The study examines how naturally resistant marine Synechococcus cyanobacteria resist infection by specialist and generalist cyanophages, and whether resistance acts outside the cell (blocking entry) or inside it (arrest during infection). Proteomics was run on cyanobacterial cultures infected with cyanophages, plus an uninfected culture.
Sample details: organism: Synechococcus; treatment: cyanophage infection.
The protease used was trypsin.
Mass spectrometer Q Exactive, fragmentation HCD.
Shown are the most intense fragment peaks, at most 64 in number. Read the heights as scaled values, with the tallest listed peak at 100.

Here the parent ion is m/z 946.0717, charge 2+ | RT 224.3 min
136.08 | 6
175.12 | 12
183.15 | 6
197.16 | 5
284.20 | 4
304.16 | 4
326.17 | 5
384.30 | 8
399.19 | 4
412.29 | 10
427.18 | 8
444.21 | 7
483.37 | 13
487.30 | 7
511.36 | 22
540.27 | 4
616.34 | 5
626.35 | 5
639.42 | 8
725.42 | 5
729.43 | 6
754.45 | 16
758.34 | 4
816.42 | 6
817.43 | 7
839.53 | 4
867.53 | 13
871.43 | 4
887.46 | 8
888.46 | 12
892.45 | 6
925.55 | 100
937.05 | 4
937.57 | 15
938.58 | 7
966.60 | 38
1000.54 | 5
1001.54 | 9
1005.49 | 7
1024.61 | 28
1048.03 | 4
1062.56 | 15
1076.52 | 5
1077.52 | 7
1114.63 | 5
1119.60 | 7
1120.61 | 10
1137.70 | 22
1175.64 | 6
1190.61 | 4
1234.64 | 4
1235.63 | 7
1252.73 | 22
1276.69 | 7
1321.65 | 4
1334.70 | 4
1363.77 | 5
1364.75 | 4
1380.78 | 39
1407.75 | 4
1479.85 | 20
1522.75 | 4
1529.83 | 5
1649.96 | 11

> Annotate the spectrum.
  175.12 y1 +R
  487.30 y4 +QIA
  616.34 y5 +E
  729.43 y6 +L
  925.55 y8 +PV
  1024.61 y9 +V
  1137.70 y10 +L
  1252.73 y11 +D
  1380.78 y12 +Q
  1479.85 y13 +V
  1649.96 y15 +GL
  412.29 b4
  511.36 b5 +V
  639.42 b6 +Q
  754.45 b7 +D
  867.53 b8 +L
  966.60 b9 +V
  1363.77 y12-NH3
  384.30 a4
  483.37 a5
  839.53 a8
  937.57 p-NH3^2
  284.20 int IGL
  1364.75 y12-NH3 iso1

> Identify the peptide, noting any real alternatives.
{"KIGLVQDLVPVLEQIAR": 0.99}

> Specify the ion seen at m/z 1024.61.
m/z 1024.61 represents y9, namely the last 9 residues (VPVLEQIAR), charge 1+.

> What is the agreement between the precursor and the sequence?
The deviation from the calculated m/z of 946.0724 is -0.7 ppm.

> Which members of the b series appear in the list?
b4, b5, b6, b7, b8 and b9.

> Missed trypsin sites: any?
missed=1; after K1.